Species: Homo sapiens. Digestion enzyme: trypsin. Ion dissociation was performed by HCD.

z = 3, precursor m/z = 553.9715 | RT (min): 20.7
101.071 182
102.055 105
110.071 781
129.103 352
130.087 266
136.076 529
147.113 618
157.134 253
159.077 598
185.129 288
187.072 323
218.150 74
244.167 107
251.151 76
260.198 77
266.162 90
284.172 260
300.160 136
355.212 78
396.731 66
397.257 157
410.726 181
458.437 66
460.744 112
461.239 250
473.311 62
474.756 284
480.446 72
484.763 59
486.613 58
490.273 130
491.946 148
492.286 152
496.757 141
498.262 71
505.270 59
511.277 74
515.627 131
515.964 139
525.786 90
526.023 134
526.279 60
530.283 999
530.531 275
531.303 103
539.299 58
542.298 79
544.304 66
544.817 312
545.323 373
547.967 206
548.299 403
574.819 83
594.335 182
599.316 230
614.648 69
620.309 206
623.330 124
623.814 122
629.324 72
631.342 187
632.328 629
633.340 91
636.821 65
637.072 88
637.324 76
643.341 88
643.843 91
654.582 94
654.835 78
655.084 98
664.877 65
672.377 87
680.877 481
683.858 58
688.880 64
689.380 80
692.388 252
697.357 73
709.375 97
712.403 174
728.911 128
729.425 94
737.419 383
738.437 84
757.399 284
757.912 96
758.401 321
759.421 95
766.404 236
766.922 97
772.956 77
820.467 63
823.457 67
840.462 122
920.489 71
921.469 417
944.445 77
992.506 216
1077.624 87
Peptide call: DALVRHQQLSDLHK (99%)
Formula: C71H118N24O22
Calculated mass: 1658.8853 Da
Precursor error: +4.5 ppm
Bonds covered: 12 of 13
From protein: RNA-binding protein 5 (RBM5, P52756)
Position in protein: 660-673
Protein's organism: Homo sapiens
Order taken from the database: R5-H6
Interpreted peaks:
147.113: y1 +K
284.172: y2 +H
397.257: y3 +L
599.316: y5 +SD
712.403: y6 +L
840.462: y7 +Q
484.763: y8++ +Q
631.342: y10++ +RH
680.877: y11++ +V
737.419: y12++ +L
491.946: y12+++
515.627: y13+++ +A
187.072: b2 +DA
300.160: b3 +L
692.388: b6 +VRH
410.726: b7++ +Q
474.756: b8++ +Q
531.303: b9++ +L
574.819: b10++ +S
632.328: b11++ +D
757.399: b13++ +LH
129.103: y1-H2O
130.087: y1-NH3
266.162: y2-H2O
728.911: y12-NH3++
623.814: b11-NH3++
159.077: a2
547.967: p-H2O+++
548.299: p-NH3+++
157.134: int(AL-CO)
185.129: int(AL)
251.151: int(LH)
101.071: immonium Q
110.071: immonium H
515.964: y13+++ 13C